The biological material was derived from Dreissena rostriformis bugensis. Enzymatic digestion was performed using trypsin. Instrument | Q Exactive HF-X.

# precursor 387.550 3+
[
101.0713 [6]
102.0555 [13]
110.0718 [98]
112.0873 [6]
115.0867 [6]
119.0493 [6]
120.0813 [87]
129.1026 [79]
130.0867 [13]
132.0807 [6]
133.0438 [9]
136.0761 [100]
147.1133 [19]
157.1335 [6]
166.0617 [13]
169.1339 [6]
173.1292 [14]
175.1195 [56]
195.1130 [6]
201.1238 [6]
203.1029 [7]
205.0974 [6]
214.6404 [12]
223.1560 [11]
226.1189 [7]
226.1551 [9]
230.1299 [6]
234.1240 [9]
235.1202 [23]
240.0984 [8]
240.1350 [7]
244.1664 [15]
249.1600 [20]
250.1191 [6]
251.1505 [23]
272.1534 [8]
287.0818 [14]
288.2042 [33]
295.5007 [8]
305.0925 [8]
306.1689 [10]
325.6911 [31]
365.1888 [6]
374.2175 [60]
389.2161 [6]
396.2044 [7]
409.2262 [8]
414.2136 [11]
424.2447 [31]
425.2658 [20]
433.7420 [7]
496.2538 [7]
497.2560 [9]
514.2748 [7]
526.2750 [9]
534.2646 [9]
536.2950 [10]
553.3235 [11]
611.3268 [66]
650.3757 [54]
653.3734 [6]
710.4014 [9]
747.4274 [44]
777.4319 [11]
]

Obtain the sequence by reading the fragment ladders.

Precursor m/z = 387.550, charge = 3+, neutral mass = 1159.628 Da.

Take water plus a proton (19.018) as the start and read the y series from the C-terminus:
y1 175.1195: +156.1017 = R
y2 288.2042: +113.0847 = L/I
y3 425.2658: +137.0616 = H
y4 553.3235: +128.0577 = Q
y5 650.3757: +97.0522 = P
y6 747.4274: +97.0517 = P
From the final y ion to the full peptide (MH+): 413.21 = an open gap

So far the sequence reads [413.21 Da]PPQHLR, with masses in place of the unread parts. Read L as L or I.

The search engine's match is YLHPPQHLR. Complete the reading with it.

YLH accounts for the 413.21 gap (calc. 413.206).
The peptide's calculated mass is 1159.625 Da.

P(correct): 99%
Peaks accounted for: Imm-Q (101.0713) | Imm-H (110.0718) | Imm-R-NH3 (112.0873) | Imm-Y (136.0761) | y(1) (175.1195) | PP internal (195.1130) | LH-CO internal (223.1560) | PQ internal (226.1189) | HP internal (235.1202) | a(2) (249.1600) | LH internal (251.1505) | y(2) (288.2042) | y(7)+++ (295.5007) | y(5)++ (325.6911) | y(6)++ (374.2175) | b(3)-H2O (396.2044) | b(3) (414.2136) | y(3) (425.2658) | y(4)-NH3 (536.2950) | y(4) (553.3235) | y(5) (650.3757) | y(6) (747.4274)